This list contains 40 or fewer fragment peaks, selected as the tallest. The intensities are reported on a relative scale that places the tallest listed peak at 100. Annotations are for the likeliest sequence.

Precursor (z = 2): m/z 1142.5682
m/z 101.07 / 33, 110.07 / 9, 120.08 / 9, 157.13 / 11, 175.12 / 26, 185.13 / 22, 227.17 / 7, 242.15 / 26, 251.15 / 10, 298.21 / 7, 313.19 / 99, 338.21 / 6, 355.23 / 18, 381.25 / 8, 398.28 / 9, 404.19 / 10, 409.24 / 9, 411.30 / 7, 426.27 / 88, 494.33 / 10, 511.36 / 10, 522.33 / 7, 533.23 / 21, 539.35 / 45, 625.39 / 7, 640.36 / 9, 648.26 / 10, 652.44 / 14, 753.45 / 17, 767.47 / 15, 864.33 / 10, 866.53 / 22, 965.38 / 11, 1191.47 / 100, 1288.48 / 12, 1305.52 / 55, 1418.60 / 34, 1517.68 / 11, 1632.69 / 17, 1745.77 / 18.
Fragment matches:
ion	m/z
y1 +R	175.12
y3 +ND	404.19
y4 +E	533.23
y5 +D	648.26
y7 +SE	864.33
y8 +T	965.38
y10 +PE	1191.47
y11 +N	1305.52
y12 +L	1418.60
y13 +V	1517.68
y14 +D	1632.69
y15 +L	1745.77
b2 +AL	185.13
b3 +Q	313.19
b4 +L	426.27
b5 +I	539.35
b6 +L	652.44
b7 +D	767.47
b8 +V	866.53
y11-NH3	1288.48
b4-NH3	409.24
b5-NH3	522.33
a2	157.13
a4	398.28
a5	511.36
internal LI	227.17
internal LQ	242.15
internal LQL	355.23
imm Q	101.07
Sequences that fit:
1. ALQLILDVLNPETSEDENDR | 0.99
Formula: C96H158N26O38; Theoretical neutral mass: 2283.1230 Da; Error: -0.5 ppm; Protein: Myb-binding protein 1A (MYBBP1A, Q9BQG0); Residues: 685-704; Taxon: Homo sapiens; Observed mass: 2283.122 Da; Order not shown by the fragments: A1-L2, P11-E12, S14-E15, N18-D19

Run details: The biological material was derived from Homo sapiens. Proteolysis: trypsin. The peptide ions were fragmented by HCD; the mass spectrometer was Q Exactive.